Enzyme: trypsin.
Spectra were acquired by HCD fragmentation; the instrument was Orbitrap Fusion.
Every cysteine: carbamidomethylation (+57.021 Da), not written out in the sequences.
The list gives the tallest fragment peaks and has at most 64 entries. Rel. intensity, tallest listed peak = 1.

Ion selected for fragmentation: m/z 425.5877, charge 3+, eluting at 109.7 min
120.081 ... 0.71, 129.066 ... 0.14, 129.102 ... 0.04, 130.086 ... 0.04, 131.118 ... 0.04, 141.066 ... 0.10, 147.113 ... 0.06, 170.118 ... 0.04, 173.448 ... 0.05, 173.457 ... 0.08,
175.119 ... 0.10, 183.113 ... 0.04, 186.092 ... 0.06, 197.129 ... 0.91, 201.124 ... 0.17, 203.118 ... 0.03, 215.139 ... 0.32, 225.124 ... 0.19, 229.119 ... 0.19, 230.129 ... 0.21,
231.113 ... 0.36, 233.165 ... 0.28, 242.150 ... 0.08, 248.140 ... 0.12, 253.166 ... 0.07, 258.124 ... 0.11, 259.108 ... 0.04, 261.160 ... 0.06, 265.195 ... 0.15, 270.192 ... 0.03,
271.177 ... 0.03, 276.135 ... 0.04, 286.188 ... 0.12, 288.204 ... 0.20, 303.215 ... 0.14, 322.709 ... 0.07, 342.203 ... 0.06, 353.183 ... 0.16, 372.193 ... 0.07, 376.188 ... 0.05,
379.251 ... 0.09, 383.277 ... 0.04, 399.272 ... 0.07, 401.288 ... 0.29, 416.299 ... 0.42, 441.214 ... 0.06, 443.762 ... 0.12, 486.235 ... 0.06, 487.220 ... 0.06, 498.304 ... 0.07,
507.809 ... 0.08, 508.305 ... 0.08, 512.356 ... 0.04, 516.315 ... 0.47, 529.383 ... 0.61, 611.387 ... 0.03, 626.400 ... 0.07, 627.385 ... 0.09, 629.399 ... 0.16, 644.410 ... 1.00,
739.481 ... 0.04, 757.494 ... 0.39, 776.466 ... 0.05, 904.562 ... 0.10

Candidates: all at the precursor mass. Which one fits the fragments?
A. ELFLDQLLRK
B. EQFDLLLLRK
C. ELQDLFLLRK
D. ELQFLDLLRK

Candidate D.

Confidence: 0.99
Identified fragments: 644.41: y5+, 120.08: immonium F, 529.38: y4+, 416.30: y3+, 757.49: y6+, 215.14: a2+, 233.17: FL-CO internal, 229.12: LD internal, 225.12: b2-H2O+, 201.12: LD-CO internal, 353.18: b3-H2O+, 265.20: y4++, 303.22: y2+, 286.19: y2-NH3+, 248.14: QF-CO internal, 904.56: y7+, 379.25: y6++, 627.39: y5-NH3+, 507.81: y8-H2O++, 242.15: LQ internal, 508.31: y8-NH3++, 322.71: y5++, 498.30: DLLR internal, 626.40: y5-H2O+, 399.27: y3-NH3+, 261.16: FL internal, 342.20: LDL internal, 147.11: y1+, 376.19: FLD internal, 383.28: LLR internal, 512.36: y4-NH3+, 129.10: y1-H2O+, 130.09: y1-NH3+, 276.14: QF internal, 739.48: y6-H2O+, 270.19: LR internal